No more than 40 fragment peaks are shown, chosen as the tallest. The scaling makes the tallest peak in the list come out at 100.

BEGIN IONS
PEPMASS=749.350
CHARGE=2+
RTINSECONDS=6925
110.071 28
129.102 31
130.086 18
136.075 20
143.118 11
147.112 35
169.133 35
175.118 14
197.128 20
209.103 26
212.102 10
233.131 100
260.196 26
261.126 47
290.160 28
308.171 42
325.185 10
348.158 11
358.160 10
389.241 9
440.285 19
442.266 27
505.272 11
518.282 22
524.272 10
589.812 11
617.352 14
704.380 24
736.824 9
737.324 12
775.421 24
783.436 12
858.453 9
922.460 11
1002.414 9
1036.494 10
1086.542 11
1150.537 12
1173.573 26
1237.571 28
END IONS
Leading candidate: M[Oxidation]LSNNM[Oxidation]ASVEELK - 99%
Elemental formula: C60H104N16O24S2; Calculated monoisotopic mass: 1496.6851 Da; Intensity explained: 59%; Observed mass: 1496.685 Da
Fragment annotation: 147.112 = y1; 260.196 = y2; 389.241 = y3; 518.282 = y4; 617.352 = y5; 704.380 = y6; 775.421 = y7; 922.460 = y8; 1036.494 = y9; 1150.537 = y10; 1237.571 = y11; 261.126 = b2; 348.158 = b3; 129.102 = y1-H2O; 130.086 = y1-NH3; 858.453 = y8-CH4SO; 1086.542 = y10-CH4SO; 1173.573 = y11-CH4SO; 197.128 = b2-CH4SO; 233.131 = a2; 358.160 = internal VEE

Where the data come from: Species: Danio rerio. The sample: material: whole brain homogenate. Protease for the digest: trypsin. The instrument in this experiment was Q Exactive.